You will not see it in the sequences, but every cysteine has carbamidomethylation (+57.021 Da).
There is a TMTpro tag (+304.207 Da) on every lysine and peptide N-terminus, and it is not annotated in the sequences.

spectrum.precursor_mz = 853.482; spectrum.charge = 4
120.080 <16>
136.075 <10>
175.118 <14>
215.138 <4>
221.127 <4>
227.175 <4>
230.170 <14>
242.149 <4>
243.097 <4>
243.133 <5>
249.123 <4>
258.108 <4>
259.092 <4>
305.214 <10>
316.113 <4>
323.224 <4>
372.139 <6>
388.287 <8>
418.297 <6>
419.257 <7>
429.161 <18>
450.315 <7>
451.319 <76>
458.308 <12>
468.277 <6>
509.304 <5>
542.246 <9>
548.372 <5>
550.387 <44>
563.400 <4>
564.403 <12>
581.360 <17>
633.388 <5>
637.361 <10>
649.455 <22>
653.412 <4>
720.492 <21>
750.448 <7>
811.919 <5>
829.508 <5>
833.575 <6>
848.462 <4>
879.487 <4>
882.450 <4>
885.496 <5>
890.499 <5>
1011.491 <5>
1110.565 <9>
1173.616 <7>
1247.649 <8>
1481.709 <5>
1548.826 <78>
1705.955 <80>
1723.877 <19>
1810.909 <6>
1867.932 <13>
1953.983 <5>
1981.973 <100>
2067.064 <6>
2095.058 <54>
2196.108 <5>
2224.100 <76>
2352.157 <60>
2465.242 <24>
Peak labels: y1 +K 451.319 | y2 +V 550.387 | y3 +V 649.455 | y4 +A 720.492 | y5 +L 833.575 | b2 +GF 509.304 | b3 +Q 637.361 | b4 +I 750.448 | b5 +E 879.487 | b11²⁺ 811.919 | b12 +T 1723.877 | b13 +S 1810.909 | b14 +G 1867.932 | b15 +N 1981.973 | b16 +L 2095.058 | b17 +E 2224.100 | b18 +Q 2352.157 | b19 +L 2465.242 | a15 1953.983 | a16 2067.064 | a17 2196.108 | parent²⁺ 1705.955 | int TI 215.138 | int LL 227.175 | int QI 242.149 | int IE 243.133 | int EQ 258.108 | int EE 259.092 | immonium F 120.080 | whole tag 305.214
Shortlist:
  GFQIEETIDRETSGNLEQLLLAVVK: 99%
Mods: only the fixed ones; From protein: Annexin A5 (Anxa5, P48036); Protein's organism: Mus musculus; Neutral mass: 3409.899 Da; Cleavage: one end was not made by the enzyme; Residues the ladder does not order: G1-F2, E6-E11

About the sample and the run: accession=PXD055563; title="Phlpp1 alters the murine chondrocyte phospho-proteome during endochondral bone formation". Sample: Mus musculus. Sample details: material: chondrocytes; extract: total protein (unenriched); fraction: 09. The proteins underwent trypsin digestion. The instrument was Orbitrap Fusion Lumos.